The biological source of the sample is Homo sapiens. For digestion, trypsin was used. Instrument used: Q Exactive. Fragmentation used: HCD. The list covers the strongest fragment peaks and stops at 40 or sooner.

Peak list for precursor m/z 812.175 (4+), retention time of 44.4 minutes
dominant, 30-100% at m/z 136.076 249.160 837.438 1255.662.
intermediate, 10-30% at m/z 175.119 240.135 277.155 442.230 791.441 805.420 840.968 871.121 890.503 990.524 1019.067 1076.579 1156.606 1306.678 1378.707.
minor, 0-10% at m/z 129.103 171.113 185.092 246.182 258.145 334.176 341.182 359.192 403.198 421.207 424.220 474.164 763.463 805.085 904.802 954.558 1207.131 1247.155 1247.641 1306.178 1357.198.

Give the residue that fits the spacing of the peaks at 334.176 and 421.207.
A difference of 87.031 is observed; it matches serine (S), residue mass 87.032.

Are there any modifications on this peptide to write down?
Yes, namely carbamidomethylation on C10.

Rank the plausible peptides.
YLGSLTTPTC(+57.02)DEKVVWTVFREPIQLHR
Posterior probability: 99%

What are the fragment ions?
136.076 [Imm-Y], 171.113 [int(LG)], 175.119 [y1], 240.135 [int(EK-H2O)], 249.160 [a2], 258.145 [int(EK)], 277.155 [b2], 334.176 [b3], 359.192 [int(GSLT)], 403.198 [b4-H2O], 421.207 [b4], 474.164 [int(PTC(+57.02)D)], 763.463 [y6], 791.441 [y12^2], 805.085 [y19^3], 805.420 [y19^3 iso1], 837.438 [y20^3], 840.968 [y13^2], 871.121 [y21^3], 890.503 [y14^2], 904.802 [y22^3], 954.558 [y15^2], 990.524 [y25^3], 1019.067 [y16^2], 1076.579 [y17^2], 1156.606 [y18^2], 1207.131 [y19^2], 1247.155 [y20-NH3^2], 1255.662 [y20^2], 1306.178 [y21^2], 1306.678 [y21^2 iso1]

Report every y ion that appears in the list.
y1, y6, y12, y13, y14, y15, y16, y17, y18, y19, y20, y21, y22 and y25.

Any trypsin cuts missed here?
Missed after K13 and R20; count 2.

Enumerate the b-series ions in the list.
b2, b3 and b4.